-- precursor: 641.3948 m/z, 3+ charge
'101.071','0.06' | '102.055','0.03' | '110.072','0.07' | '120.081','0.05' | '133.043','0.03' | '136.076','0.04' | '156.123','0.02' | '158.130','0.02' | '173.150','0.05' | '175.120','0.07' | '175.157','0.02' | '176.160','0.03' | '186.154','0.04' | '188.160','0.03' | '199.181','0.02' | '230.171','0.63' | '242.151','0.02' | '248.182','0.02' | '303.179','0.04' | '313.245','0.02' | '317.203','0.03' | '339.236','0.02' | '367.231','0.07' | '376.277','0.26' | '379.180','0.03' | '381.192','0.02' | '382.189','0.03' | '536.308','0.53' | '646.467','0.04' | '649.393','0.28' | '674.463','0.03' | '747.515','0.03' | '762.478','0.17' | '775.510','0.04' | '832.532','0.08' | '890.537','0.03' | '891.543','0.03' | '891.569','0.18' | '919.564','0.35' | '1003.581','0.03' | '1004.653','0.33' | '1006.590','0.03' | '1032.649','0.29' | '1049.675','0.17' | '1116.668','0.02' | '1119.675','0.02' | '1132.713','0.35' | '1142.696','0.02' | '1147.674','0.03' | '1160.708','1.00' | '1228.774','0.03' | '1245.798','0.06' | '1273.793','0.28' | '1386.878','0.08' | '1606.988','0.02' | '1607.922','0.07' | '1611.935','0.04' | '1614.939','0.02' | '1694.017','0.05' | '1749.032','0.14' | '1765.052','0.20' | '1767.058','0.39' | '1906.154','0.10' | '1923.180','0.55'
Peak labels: y1 +K[TMT6plex] (376.277), y2 +C[Carbamidomethyl] (536.308), y3 +I (649.393), y4 +L (762.478), y5 +Q (890.537), y8 +GSL (1147.674), b1 +[TMT6plex]-S (317.203), b2 +K[TMT6plex] (674.463), b3 +T (775.510), b4 +G (832.532), b5 +S (919.564), b6 +L (1032.649), b7 +Q (1160.708), b8 +L (1273.793), b9 +I (1386.878), b7-H2O (1142.696), a2 (646.467), a3 (747.515), a5 (891.569), a6 (1004.653), a7 (1132.713), a8 (1245.798), int(LQ) (242.151), Q immonium (101.071), C(cam) immonium (133.043), tag ion (230.171), y5 isotope (891.543)
Top candidate: [TMT6plex]-SK[TMT6plex]TGSLQLIC[Carbamidomethyl]K[TMT6plex] - almost certain
Mods: a TMT 6/10/11-plex tag on the N-terminus, a TMT 6/10/11-plex tag on K2, carbamidomethylation on C10 and a TMT 6/10/11-plex tag on K11
Molecular formula: C76[13C]12H155N18[15N]3O23S
Calculated mass: 1921.1639 Da
Mass error: -0.7 ppm
Share of listed intensity explained: 67%
Bond coverage: 10 of 10
From protein: E3 ubiquitin-protein ligase ZFP91 (ZFP91, Q96JP5)
Position in protein: 173-183
Precursor neutral mass: 1921.163 Da

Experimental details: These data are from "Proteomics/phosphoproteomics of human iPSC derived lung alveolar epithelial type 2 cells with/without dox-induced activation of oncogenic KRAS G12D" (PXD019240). The specimen is from Homo sapiens. The sample: strain: iPSC line with NKX2-1 GFP and SFTPC tdTomato reporters; material: iPSC-derived alveolar epithelial type 2 cells; genotype: doxycycline-inducible KRAS G12D in AAVS1; extract: whole proteome; tmt mix: doxycycline vs vehicle. The digestion used trypsin. Run on Q Exactive HF-X. Charge deconvolution was applied to those fragments whose charge was readable.